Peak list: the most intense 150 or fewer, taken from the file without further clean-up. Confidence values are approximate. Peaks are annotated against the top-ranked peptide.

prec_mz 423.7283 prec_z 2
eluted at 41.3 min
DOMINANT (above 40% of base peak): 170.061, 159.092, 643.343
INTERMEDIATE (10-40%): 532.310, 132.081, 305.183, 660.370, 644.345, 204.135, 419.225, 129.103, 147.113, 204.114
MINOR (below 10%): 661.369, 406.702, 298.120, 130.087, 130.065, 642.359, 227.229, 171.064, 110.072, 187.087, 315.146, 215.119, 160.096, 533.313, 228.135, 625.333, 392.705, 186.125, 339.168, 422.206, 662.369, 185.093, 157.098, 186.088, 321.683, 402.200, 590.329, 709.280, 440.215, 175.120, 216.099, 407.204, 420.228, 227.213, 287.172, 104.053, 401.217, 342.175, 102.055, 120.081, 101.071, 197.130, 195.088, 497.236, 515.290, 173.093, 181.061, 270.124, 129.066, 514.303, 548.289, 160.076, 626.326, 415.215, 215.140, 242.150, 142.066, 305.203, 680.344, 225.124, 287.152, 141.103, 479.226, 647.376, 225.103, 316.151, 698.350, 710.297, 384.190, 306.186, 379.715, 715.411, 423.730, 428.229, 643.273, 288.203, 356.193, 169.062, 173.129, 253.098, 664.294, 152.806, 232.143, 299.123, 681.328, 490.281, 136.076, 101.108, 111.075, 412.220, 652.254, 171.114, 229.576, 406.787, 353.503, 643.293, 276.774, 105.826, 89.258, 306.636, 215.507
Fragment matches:
  147.113 y1
  204.135 y2
  305.183 y3
  419.225 y4
  532.310 y5
  660.370 y6
  315.146 b2
  428.229 b3
  129.103 y1-H2O
  130.087 y1-NH3
  186.125 y2-H2O
  287.172 y3-H2O
  401.217 y4-H2O
  402.200 y4-NH3
  514.303 y5-H2O
  642.359 y6-H2O
  643.343 y6-NH3
  321.683 y6-H2O²⁺
  298.120 b2-NH3
  287.152 a2
  415.215 precursor-NH3²⁺
  423.730 precursor²⁺
  216.099 int NT
  228.135 int LN
  242.150 int QL
  356.193 int QLN
  101.071 Imm-Q
  101.108 Imm-K
  159.092 Imm-W
  160.096 Imm-W+i
  299.123 b2-NH3+i
  306.186 y3+i
  316.151 b2+i
  420.228 y4+i
  533.313 y5+i
  644.345 y6-NH3+i
  661.369 y6+i
  662.369 y6+2i
Proposed peptides: {"WQLNTGK": "99%"}
PTMs: none; Precursor mass error: +2.9 ppm; Share of listed intensity explained: 54%; Cleavages seen: 6 of 6; Organism: Danio rerio; Precursor neutral mass: 845.442 Da; Order not shown by the fragments: none

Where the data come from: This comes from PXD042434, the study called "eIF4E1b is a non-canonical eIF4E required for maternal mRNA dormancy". Sample source (organism): Danio rerio. Peptides were generated by digestion with trypsin. Fragmentation method: HCD.